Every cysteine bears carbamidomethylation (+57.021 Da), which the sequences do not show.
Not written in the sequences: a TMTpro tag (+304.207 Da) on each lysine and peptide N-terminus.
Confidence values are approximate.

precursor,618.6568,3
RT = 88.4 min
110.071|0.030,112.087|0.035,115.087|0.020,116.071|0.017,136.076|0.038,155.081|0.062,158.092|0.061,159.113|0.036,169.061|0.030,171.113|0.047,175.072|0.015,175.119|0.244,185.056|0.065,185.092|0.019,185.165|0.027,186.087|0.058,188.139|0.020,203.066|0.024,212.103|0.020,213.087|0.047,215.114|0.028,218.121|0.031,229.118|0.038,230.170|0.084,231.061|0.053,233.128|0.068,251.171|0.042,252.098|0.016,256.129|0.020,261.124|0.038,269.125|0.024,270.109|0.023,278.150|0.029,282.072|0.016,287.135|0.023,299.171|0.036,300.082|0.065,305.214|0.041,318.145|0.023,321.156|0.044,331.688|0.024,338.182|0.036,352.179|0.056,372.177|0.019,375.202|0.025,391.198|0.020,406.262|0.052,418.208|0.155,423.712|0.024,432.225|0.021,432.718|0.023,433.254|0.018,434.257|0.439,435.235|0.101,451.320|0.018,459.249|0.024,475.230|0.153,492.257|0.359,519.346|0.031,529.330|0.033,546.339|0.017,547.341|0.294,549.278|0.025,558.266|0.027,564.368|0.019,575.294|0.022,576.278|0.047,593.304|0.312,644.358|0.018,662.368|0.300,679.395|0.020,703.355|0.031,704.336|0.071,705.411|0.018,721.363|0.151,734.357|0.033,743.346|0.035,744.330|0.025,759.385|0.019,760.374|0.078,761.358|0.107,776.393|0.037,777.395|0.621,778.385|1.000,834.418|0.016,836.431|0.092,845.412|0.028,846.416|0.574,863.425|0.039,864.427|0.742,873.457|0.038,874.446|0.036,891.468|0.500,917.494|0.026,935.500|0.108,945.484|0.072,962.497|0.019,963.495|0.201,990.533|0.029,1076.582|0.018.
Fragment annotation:
y1 +R: 175.119
y2 +Y: 338.182
y3 +P: 435.235
y3++: 218.121
y4 +G: 492.257
y5 +T: 593.304
y6 +Q: 721.363
y7 +G: 778.385
y8 +L: 891.468
y9 +V: 990.533
b1 +E: 434.257
b2 +I: 547.341
b3 +D: 662.368
b4 +D: 777.395
b5 +S: 864.427
b6 +V: 963.495
b7 +L: 1076.582
y1-NH3: 158.092
y2-NH3: 321.156
y3-NH3: 418.208
y4-NH3: 475.230
y5-H2O: 575.294
y5-NH3: 576.278
y6-H2O: 703.355
y6-NH3: 704.336
y6-H2O++: 352.179
y7-H2O: 760.374
y7-NH3: 761.358
y8-H2O: 873.457
y8-NH3: 874.446
b2-H2O: 529.330
b3-H2O: 644.358
b4-H2O: 759.385
b5-H2O: 846.416
b6-H2O: 945.484
a1: 406.262
a2: 519.346
a5: 836.431
a6: 935.500
internal GP: 155.081
internal LG: 171.113
internal DS-CO: 175.072
internal DS-H2O: 185.056
internal GQ: 186.087
internal DS: 203.066
internal ID: 229.118
internal DD: 231.061
internal PY-CO: 233.128
internal TGP: 256.129
internal PY: 261.124
internal GQT-H2O: 269.125
internal GQT: 287.135
internal LGQ: 299.171
internal GPY: 318.145
Imm-R-NH3: 112.087
Imm-Y: 136.076
cleaved tag: 305.214
Likeliest peptide: EIDDSVLGQTGPYR
Match probability: 99%
Modified residues: only the fixed ones; Chemical formula: C74[13C]7H129N19[15N]2O28; Calculated monoisotopic mass: 1852.9491 Da; Mass error: -0.3 ppm; Bonds covered: 13 of 13; Source protein: Mitochondrial import inner membrane translocase subunit TIM44 (TIMM44, O43615); Residues whose order the peaks leave open: none

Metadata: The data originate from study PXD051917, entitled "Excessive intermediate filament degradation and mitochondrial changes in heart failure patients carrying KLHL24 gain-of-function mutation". Sampled organism(s): Homo sapiens. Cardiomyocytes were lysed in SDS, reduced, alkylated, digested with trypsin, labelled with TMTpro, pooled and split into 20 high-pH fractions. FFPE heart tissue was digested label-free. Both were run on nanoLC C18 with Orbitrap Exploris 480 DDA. The digesting enzyme was trypsin. Mass spectrometer Orbitrap Exploris 480, fragmentation HCD.